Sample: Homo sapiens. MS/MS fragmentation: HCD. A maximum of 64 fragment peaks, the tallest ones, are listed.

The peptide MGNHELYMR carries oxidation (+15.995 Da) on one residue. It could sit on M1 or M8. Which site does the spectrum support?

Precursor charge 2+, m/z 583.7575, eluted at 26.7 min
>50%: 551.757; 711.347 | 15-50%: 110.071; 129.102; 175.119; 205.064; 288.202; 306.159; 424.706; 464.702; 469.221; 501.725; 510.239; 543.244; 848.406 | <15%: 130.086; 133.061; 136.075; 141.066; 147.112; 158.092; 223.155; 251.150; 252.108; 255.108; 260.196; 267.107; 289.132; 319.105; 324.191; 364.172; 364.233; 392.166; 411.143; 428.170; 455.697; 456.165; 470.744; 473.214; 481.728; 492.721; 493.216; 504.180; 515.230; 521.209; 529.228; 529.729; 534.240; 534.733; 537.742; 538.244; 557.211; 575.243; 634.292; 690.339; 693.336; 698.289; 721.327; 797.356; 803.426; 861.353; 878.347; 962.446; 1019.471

Placement on M1 fits y6++ at 424.706, y5 at 711.347 and y6 at 848.406; placement on M8 does not. It is on M1, making the peptide M(ox)GNHELYMR.

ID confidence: 99%
Peaks accounted for: y5 (711.347); precursor-CH4SO++ (551.757); y6++ (424.706); y1 (175.119); y6 (848.406); y3 (469.221); H immonium (110.071); y8++ (510.239); b2 (205.064); y2 (306.159); y8-NH3++ (501.725); y8 (1019.471); y2-NH3 (289.132); y1-NH3 (158.092); y7++ (481.728); b5-CH4SO (521.209); Y immonium (136.075); b3-CH4SO (255.108); b3 (319.105); b4 (456.165); int. HE (267.107); a4 (428.170); precursor-NH3++ (575.243); y5-H2O (693.336); b4-CH4SO (392.166); y7 (962.446); b6-CH4SO (634.292); int. NH (252.108); b7-CH4SO (797.356); b6 (698.289); b7 (861.353); y7-NH3++ (473.214); b2-CH4SO (141.066)